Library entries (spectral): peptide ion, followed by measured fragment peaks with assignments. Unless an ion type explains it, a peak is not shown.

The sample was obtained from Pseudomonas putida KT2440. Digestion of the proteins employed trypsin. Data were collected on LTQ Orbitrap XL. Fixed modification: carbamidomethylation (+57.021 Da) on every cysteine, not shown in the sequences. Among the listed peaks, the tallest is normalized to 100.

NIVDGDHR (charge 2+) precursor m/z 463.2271
698.319|37.8% = y6+; 599.252|18.4% = y5+; 484.224|11.4% = y4+; 312.177|45.2% = y2+; 228.134|23.2% = b2+; 200.139|100.0% = a2+; 175.118|7.3% = y1+; 110.071|1.1% = imm(H); 88.040|5.7% = imm(D); 86.097|23.6% = imm(L/I);
72.081|5.7% = imm(V)
Assignment confidence: 99%